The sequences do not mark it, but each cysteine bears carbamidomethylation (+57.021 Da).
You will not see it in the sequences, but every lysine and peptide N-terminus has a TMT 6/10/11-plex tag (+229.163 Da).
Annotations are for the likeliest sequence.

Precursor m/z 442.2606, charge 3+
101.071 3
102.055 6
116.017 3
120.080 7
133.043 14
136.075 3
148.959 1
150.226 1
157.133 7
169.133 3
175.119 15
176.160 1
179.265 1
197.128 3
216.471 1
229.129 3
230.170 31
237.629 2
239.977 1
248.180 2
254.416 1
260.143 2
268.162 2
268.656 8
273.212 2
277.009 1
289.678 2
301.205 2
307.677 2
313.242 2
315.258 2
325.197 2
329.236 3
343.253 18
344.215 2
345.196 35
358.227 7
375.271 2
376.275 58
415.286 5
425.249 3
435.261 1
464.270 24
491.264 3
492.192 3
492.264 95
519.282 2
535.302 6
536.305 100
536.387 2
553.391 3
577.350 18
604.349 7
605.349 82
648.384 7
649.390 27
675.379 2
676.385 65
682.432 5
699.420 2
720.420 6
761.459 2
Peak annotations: 376.275 (y1), 536.305 (y2), 268.656 (y2^2), 649.390 (y3), 325.197 (y3^2), 720.420 (y4), 345.196 (b1), 492.264 (b2), 605.349 (b3), 676.385 (b4), 519.282 (y2-17), 260.143 (y2-17^2), 464.270 (a2), 577.350 (a3), 120.080 (immonium F), 133.043 (immonium C(cam)), 230.170 (whole tag)
First choice: DFIALCK [very high]
Mods: only the fixed ones; Bonds covered: 6 of 6; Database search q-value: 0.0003; Organism: Qipengyuania flava

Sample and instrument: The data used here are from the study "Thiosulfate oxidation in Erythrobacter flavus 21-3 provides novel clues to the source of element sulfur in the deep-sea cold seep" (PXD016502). The material is from Qipengyuania flava. Digestion protease: trypsin. Instrument = Q Exactive Plus; fragmentation = HCD.